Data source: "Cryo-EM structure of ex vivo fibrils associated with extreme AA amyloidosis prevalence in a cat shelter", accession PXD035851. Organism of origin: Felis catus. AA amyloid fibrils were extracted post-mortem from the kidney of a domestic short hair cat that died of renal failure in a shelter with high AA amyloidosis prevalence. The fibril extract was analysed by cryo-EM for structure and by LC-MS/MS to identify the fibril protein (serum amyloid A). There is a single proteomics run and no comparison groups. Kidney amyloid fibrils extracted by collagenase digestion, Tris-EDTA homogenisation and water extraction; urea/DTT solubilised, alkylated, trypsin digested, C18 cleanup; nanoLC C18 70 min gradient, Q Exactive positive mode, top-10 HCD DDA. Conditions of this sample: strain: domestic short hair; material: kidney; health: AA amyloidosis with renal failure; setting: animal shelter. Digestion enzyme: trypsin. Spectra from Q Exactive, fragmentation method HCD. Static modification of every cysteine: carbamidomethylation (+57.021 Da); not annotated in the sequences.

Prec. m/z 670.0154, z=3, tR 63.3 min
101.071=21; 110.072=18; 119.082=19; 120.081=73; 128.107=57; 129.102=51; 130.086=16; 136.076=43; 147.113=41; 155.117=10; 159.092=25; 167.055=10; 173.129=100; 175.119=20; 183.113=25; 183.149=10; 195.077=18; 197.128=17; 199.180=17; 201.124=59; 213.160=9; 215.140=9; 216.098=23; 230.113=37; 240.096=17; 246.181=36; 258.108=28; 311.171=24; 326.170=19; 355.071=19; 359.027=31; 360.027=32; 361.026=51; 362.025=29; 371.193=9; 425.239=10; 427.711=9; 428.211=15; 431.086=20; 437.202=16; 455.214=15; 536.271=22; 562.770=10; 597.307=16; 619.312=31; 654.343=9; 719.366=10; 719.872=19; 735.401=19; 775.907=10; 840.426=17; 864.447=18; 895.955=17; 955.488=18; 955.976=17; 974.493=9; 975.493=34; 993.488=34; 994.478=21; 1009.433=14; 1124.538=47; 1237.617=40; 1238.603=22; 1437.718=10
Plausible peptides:
1. VTQELTVLMEETMKEVK 99%
Error: -1.2 ppm; Matched intensity: 44%; Bond coverage: 11 of 16; Protein: Apolipoprotein E (NOP53, A0ABI7Y5R7); Residues the ladder does not order: V1-T2, T6-V7, T12-E15
Matched peaks:
101.071=21 (Imm-Q); 110.072=18 (?); 119.082=19 (?); 120.081=73 (?); 128.107=57 (?); 129.102=51 (y1-H2O+); 130.086=16 (y1-NH3+); 136.076=43 (?); 147.113=41 (y1+); 155.117=10 (?); 159.092=25 (?); 167.055=10 (?); 173.129=100 (a2+); 175.119=20 (?); 183.113=25 (b2-H2O+); 183.149=10 (?); 195.077=18 (?); 197.128=17 (?); 199.180=17 (?); 201.124=59 (b2+); 213.160=9 (?); 215.140=9 (?); 216.098=23 (?); 230.113=37 (?); 240.096=17 (?); 246.181=36 (y2+); 258.108=28 (?); 311.171=24 (b3-H2O+); 326.170=19 (?); 355.071=19 (?); 359.027=31 (?); 360.027=32 (?); 361.026=51 (?); 362.025=29 (?); 371.193=9 (int QEL); 425.239=10 (?); 427.711=9 (?); 428.211=15 (?); 431.086=20 (?); 437.202=16 (?); 455.214=15 (?); 536.271=22 (?); 562.770=10 (y9++); 597.307=16 (?); 619.312=31 (y10++); 654.343=9 (b6-H2O+); 719.366=10 (y12++); 719.872=19 (?); 735.401=19 (y6+); 775.907=10 (y13++); 840.426=17 (y14++); 864.447=18 (y7+); 895.955=17 (y15-NH3++); 955.488=18 (?); 955.976=17 (?); 974.493=9 (?); 975.493=34 (y8-H2O+); 993.488=34 (y8+); 994.478=21 (?); 1009.433=14 (?); 1124.538=47 (y9+); 1237.617=40 (y10+); 1238.603=22 (?); 1437.718=10 (y12+)